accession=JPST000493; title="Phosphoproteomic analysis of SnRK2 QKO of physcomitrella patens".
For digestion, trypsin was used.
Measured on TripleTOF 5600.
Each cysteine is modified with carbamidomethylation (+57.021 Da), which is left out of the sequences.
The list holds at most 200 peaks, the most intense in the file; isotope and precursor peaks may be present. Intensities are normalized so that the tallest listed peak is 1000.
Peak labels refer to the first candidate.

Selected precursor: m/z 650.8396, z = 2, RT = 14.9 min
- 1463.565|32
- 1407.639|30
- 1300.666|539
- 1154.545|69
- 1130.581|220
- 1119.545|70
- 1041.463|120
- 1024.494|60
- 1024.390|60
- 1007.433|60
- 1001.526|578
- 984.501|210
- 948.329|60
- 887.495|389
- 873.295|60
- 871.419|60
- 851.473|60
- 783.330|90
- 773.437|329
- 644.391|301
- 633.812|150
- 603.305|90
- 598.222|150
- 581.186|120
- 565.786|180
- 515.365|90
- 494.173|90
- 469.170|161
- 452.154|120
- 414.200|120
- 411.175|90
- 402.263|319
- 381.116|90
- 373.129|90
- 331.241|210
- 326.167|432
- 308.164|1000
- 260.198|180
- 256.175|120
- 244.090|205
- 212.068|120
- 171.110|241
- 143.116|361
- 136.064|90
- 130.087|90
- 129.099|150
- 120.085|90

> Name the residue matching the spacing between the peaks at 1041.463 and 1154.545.
The two peaks differ by 113.082; this matches leucine or isoleucine (L/I), residue mass 113.084.

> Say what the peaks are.
y2 = 260.20, y4 = 402.26, y6 = 644.39, y7 = 773.44, y8 = 887.50, y9 = 1001.53, y10 = 1130.58, y10^2 = 565.79, b2 = 171.11, b4 = 414.20, b10 = 1041.46, b11 = 1154.55, y1-NH3 = 130.09, y9-NH3 = 984.50, a2 = 143.12, parent = 1300.67

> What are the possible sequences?
GLENNEEIAALK - very high